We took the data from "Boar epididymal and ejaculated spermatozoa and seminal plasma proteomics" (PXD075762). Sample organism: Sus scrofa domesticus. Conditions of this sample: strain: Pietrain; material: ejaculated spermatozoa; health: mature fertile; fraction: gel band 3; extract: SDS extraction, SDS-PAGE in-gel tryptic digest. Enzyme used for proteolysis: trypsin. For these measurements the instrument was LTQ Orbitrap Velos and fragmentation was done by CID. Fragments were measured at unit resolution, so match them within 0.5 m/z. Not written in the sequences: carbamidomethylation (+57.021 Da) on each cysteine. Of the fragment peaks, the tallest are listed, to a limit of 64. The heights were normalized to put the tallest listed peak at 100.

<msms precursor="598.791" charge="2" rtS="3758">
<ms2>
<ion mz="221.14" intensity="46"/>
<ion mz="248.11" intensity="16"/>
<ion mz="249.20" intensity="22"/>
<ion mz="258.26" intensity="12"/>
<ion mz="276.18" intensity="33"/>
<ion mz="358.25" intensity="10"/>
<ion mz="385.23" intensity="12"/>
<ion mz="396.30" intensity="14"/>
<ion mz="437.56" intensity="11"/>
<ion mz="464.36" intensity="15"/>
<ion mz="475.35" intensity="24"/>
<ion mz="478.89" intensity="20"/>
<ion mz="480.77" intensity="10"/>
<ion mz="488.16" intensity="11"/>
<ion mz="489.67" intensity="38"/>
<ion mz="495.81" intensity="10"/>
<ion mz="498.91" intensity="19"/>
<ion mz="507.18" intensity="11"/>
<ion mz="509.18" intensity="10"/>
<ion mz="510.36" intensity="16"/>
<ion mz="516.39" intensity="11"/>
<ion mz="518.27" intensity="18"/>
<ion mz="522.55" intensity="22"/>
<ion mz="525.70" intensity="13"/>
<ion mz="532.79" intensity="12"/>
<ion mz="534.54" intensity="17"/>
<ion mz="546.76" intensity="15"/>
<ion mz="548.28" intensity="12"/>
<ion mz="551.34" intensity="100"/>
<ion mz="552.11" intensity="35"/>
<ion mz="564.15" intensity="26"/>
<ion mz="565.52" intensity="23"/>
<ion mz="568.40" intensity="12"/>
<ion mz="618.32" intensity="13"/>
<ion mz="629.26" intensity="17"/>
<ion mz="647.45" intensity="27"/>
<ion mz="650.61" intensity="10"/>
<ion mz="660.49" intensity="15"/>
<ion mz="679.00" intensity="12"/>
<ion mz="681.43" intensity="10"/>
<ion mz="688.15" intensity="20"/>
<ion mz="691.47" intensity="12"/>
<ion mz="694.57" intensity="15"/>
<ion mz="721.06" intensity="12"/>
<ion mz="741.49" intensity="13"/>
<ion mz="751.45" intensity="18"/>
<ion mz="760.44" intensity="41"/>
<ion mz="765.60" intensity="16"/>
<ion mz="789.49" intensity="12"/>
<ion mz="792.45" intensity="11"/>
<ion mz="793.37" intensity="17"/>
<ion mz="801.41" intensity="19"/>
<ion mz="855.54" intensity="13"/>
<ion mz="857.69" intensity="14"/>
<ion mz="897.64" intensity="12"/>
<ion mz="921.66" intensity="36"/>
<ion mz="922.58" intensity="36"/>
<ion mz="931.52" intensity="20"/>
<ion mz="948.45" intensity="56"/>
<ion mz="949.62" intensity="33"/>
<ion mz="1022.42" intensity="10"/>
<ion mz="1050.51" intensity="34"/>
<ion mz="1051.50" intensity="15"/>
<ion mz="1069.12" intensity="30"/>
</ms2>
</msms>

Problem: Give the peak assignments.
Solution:
276.18  y2
551.34  y4
801.41  y6
948.45  y7
548.28  y8 2+
249.20  b2
396.30  b3
793.37  b6
1050.51  b8
931.52  y7-NH3
221.14  a2
949.62  y7 iso1
1051.50  b8 iso1

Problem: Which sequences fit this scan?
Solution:
1. TFFIHFQEQ (0.99)

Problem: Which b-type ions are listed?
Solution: b2, b3, b6 and b8.

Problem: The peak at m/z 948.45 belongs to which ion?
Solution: At m/z 948.45 the ion is y7, which denotes the last 7 residues (FIHFQEQ), charge 1+.

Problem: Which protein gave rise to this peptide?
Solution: Epididymis-specific alpha-mannosidase (MAN2B2, Q28949), residues 987 to 995 (other genes whose proteins hold it: 3).

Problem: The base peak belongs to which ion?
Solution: The signal at m/z 551.34 corresponds to y4, namely the last 4 residues (FQEQ), charge 1+.